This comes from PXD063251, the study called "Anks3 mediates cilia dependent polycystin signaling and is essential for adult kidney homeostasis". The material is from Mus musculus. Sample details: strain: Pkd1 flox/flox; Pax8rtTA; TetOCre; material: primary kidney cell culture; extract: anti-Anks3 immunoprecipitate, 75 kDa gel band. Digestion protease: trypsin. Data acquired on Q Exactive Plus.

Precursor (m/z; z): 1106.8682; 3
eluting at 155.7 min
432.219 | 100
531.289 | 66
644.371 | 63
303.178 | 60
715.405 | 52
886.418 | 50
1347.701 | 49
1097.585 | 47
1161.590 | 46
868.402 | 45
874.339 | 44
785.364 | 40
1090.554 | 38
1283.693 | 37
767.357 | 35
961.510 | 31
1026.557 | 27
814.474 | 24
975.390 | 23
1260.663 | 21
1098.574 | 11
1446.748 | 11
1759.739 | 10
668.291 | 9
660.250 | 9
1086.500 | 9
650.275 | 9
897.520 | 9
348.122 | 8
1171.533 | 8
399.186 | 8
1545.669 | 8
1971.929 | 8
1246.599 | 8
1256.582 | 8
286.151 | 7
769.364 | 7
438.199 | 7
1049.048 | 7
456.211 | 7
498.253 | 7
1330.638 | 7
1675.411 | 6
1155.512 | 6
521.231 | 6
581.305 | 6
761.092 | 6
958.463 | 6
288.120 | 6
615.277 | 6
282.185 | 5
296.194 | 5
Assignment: EGTPATEVTPTSSGDDVDLVSVAEM[+15.9949]VALVEQR, 99%
Molecular formula: C138H228N36O56S
Theoretical neutral mass: 3317.5821 Da
Share of listed intensity explained: 83%
Bond coverage: 19 of 31
Protein's organism: Mus musculus
Order not fixed by the main ion series: E1-T3, P4-A5, T6-V8, P10-S12, S13-D16, V17-D18, Q31-R32
Identified fragments:
* 286.151 = y2-NH3
* 288.120 = b3
* 303.178 = y2
* 348.122 = AEM[+15.9949] internal
* 399.186 = PATE internal
* 432.219 = y3
* 438.199 = b5-H2O
* 456.211 = b5
* 498.253 = PATEV internal
* 531.289 = y4
* 581.305 = y10++
* 644.371 = y5
* 668.291 = b7-H2O
* 715.405 = y6
* 767.357 = b8-H2O
* 785.364 = b8
* 814.474 = y7
* 868.402 = b9-H2O
* 886.418 = b9
* 961.510 = y8
* 1026.557 = y9-CH4SO
* 1090.554 = y9
* 1097.585 = y10-CH4SO
* 1161.590 = y10
* 1171.533 = b12
* 1260.663 = y11
* 1283.693 = y12-CH4SO
* 1347.701 = y12
* 1446.748 = y13
* 1545.669 = b16
* 1759.739 = b18
* 1971.929 = b20